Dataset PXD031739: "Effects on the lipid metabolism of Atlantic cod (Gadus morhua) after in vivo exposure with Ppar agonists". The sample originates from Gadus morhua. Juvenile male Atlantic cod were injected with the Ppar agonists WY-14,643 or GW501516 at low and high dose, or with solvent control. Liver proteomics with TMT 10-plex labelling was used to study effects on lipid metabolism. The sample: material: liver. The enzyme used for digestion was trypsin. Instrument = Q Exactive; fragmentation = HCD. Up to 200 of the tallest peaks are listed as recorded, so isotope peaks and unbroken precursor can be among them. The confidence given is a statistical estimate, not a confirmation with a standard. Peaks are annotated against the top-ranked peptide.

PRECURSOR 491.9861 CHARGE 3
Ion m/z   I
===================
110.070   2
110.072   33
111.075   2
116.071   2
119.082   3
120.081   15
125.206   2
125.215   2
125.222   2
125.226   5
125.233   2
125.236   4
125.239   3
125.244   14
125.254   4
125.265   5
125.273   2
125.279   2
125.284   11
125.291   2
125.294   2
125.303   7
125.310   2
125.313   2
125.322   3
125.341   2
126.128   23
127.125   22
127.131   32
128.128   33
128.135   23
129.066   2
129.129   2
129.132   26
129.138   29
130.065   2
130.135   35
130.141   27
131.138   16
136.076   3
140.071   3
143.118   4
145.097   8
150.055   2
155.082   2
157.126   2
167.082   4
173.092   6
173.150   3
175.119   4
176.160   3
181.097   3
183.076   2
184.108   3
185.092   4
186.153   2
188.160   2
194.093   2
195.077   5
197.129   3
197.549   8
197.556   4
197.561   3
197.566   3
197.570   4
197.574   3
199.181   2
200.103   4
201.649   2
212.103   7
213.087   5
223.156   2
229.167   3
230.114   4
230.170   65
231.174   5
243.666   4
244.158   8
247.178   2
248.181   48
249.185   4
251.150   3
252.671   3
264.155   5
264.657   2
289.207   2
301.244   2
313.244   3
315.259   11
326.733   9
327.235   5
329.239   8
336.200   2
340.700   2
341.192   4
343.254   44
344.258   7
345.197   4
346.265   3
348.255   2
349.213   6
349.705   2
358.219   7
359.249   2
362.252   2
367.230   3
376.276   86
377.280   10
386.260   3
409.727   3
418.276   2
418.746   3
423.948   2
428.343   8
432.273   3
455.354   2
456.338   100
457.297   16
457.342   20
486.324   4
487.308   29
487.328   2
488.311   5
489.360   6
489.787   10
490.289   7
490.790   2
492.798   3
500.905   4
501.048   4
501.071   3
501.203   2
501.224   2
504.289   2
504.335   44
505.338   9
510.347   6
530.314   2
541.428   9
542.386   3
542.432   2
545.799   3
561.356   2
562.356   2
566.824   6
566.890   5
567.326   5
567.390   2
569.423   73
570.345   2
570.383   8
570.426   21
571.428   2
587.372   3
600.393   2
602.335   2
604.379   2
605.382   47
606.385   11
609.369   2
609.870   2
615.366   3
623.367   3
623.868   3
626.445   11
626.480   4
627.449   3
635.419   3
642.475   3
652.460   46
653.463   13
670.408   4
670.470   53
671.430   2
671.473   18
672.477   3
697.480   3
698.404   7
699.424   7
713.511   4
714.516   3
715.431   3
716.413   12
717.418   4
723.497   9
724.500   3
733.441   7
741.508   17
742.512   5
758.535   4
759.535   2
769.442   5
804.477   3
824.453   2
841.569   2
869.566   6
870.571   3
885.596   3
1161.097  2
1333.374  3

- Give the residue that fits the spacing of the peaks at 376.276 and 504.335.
  Taking the difference yields 128.059, in agreement with glutamine (Q), residue mass 128.059.

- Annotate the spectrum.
  y_1 (376.276), y_2 (504.335), y_2++ (252.671), y_3 (605.382), y_4 (733.441), y_5 (804.477), b_1 (343.254), b_2 (456.338), b_3 (569.423), b_4 (670.470), b_5 (741.508), b_6 (869.566), y_1-NH3 (359.249), y_2-H2O (486.324), y_2-NH3 (487.308), y_2-NH3++ (244.158), y_3-H2O (587.372), y_4-H2O (715.431), y_4-NH3 (716.413), y_4-H2O++ (358.219), b_4-H2O (652.460), b_5-H2O (723.497), a_1 (315.259), a_2 (428.343), a_3 (541.428), a_4 (642.475), a_5 (713.511), a_6 (841.569), int(TA-CO) (145.097), int(TA-H2O) (155.082), int(TA) (173.092), int(AQ) (200.103), int(QT-H2O) (212.103), int(QT) (230.114), cleaved tag (230.170), tag reporter (126.128), tag reporter (127.125), tag reporter (127.131), tag reporter (128.128), tag reporter (128.135), tag reporter (129.129), tag reporter (129.132), tag reporter (129.138), tag reporter (130.135), tag reporter (130.141), tag reporter (131.138), cleaved tag isotope (231.174), b_1 isotope (344.258), y_1 isotope (377.280), b_2 isotope (457.342), y_2-H2O isotope (487.328), y_2-NH3 isotope (488.311), y_2 isotope (505.338), a_3 isotope (542.432), b_3 isotope (570.426), b_3 2nd isotope (571.428), y_3 isotope (606.385), b_4-H2O isotope (653.463), b_4 isotope (671.473), b_4 2nd isotope (672.477), a_5 isotope (714.516), y_4-NH3 isotope (717.418), b_5-H2O isotope (724.500), b_5 isotope (742.512), b_6 isotope (870.571)

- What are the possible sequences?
  (+229.16)-LLITAQTQK(+229.16) (confidence 0.99)

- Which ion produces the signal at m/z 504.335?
  What appears at m/z 504.335 is y_2, namely the last 2 residues (QK), charge 1+.

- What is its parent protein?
  Erlin-1 (A0A8C5BU00), residues 216 to 224; number of other genes with the same peptide: 9.